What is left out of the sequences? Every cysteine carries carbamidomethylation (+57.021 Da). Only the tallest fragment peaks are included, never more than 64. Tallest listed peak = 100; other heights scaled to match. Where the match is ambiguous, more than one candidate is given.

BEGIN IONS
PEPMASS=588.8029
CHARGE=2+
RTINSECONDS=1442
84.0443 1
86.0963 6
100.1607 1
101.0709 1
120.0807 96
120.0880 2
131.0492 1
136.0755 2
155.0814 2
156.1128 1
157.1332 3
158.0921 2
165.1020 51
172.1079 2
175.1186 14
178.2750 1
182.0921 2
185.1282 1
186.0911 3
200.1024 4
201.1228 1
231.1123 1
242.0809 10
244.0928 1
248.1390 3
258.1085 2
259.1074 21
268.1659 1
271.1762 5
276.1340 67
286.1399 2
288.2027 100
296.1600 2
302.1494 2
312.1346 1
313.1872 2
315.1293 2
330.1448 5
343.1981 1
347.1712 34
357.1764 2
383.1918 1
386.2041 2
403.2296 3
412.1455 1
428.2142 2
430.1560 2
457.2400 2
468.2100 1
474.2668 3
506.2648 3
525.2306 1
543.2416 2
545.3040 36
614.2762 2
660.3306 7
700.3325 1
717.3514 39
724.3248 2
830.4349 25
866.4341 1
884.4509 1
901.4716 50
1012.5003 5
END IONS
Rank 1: FQALGDAADIR [99%]
PTMs: none
Elemental formula: C51H81N15O17
Monoisotopic mass: 1175.5935 Da
Share of listed intensity explained: 84%
From protein: Metalloproteinase inhibitor 1 (TIMP1, P01033)
Residues: 72-82
Species: Homo sapiens
Observed mass: 1175.591 Da
Cleavage: one end was not made by the enzyme
Stretches of unproven order: F1-Q2
Assignments: 175.12: y1 +R, 288.20: y2 +I, 403.23: y3 +D, 474.27: y4 +A, 545.30: y5 +A, 660.33: y6 +D, 717.35: y7 +G, 830.43: y8 +L, 901.47: y9 +A, 276.13: b2 +FQ, 347.17: b3 +A, 158.09: y1-NH3, 271.18: y2-NH3, 386.20: y3-NH3, 457.24: y4-NH3, 884.45: y9-NH3, 1012.50: y10-NH3, 506.26: y10-H2O 2+, 259.11: b2-NH3, 330.14: b3-NH3, 248.14: a2, 157.13: int. AL-CO, 172.11: int. QA-CO, 185.13: int. AL, 200.10: int. QA, 244.09: int. GDA, 258.11: int. DAA, 286.14: int. LGD, 313.19: int. QAL, 315.13: int. GDAA, 357.18: int. ALGD, 84.04: imm Q-NH3, 86.10: imm L/I, 101.07: imm Q, 120.08: imm F

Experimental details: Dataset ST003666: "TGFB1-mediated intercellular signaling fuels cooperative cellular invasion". The specimen is from Homo sapiens. Conditions of this sample: material: conditioned medium; strain: follower subpopulation. The digesting enzyme was trypsin. Acquired on Thermo Orbitrap Fusion Lumos Tribrid with HCD.